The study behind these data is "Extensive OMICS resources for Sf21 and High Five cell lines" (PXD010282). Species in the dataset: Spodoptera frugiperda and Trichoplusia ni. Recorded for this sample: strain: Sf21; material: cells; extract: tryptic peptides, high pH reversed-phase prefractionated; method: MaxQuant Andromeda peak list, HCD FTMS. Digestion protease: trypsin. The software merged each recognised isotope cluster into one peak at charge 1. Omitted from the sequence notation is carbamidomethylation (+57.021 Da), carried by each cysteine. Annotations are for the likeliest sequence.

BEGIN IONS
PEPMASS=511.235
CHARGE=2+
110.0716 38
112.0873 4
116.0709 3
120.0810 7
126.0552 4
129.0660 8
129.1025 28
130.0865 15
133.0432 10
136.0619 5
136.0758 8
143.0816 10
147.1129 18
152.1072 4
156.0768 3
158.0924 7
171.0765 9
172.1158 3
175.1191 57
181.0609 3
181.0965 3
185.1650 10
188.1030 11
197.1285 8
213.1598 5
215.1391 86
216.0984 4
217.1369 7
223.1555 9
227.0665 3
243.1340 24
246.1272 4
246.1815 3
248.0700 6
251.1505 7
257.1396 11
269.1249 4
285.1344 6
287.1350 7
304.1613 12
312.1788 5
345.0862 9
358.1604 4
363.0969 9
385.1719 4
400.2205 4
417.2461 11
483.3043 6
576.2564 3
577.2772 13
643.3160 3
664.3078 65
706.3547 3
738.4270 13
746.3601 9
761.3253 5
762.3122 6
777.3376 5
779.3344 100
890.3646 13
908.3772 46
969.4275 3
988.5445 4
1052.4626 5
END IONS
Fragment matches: 175.1191 [y1 +R], 304.1613 [y2 +E], 417.2461 [y3 +I], 577.2772 [y4 +C], 664.3078 [y5 +S], 779.3344 [y6 +D], 908.3772 [y7 +E], 243.1340 [b2 +LE], 358.1604 [b3 +D], 158.0924 [y1-NH3], 287.1350 [y2-NH3], 400.2205 [y3-NH3], 761.3253 [y6-H2O], 762.3122 [y6-NH3], 890.3646 [y7-H2O], 215.1391 [a2], 248.0700 [int SC], 345.0862 [int DSC-H2O], 363.0969 [int DSC], 112.0873 [immonium R-NH3], 133.0432 [immonium C(cam)]
Peptide candidates:
#1 LEDSCIER (confident, 99%)
Mods: only the fixed ones; Chemical formula: C40H68N12O17S; Matched intensity: 60%; Backbone bonds with an ion: 7 of 7